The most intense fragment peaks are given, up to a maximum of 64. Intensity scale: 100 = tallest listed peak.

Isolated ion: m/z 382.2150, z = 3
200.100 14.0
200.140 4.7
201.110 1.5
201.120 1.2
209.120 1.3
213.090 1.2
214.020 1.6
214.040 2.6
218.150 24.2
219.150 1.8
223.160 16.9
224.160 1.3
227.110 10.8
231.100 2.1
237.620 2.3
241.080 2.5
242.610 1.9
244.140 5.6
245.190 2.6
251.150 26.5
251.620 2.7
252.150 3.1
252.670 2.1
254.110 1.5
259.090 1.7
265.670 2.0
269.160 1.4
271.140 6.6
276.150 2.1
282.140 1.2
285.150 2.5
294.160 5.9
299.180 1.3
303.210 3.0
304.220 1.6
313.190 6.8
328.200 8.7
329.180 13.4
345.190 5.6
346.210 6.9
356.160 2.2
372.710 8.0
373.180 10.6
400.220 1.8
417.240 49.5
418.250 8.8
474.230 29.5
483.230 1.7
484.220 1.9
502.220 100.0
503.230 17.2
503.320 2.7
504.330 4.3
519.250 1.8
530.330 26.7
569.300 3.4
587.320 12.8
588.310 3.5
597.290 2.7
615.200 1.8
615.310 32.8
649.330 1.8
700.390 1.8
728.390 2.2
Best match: SREEILAQAK
P(correct): 99%
Modifications: none; Monoisotopic mass: 1143.6248 Da; Error: -1.4 ppm; Backbone bonds with an ion: 7 of 9; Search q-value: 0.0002; Protein: Myosin-9 (Myh9, Q62812); Location: 1661-1670; Organism: Rattus norvegicus; Measured neutral mass: 1143.623 Da; Cleavage: one end was not made by the enzyme
Interpreted peaks: 218.150 y2 +AK, 346.210 y3 +Q, 417.240 y4 +A, 530.330 y5 +L, 265.670 y5(2+), 244.140 b2 +SR, 373.180 b3 +E, 502.220 b4 +E, 251.620 b4(2+), 615.310 b5 +I, 728.390 b6 +L, 400.220 b7(2+) +A, 200.140 y2-H2O, 201.120 y2-NH3, 328.200 y3-H2O, 329.180 y3-NH3, 227.110 b2-NH3, 356.160 b3-NH3, 484.220 b4-H2O, 242.610 b4-H2O(2+), 597.290 b5-H2O, 345.190 a3, 474.230 a4, 271.140 int AQA, 313.190 int LAQ

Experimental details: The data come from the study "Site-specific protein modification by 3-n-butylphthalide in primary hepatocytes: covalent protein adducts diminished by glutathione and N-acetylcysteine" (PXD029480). The sample was taken from Rattus norvegicus. Protease for the digest: trypsin. Spectrometer: Q Exactive HF-X.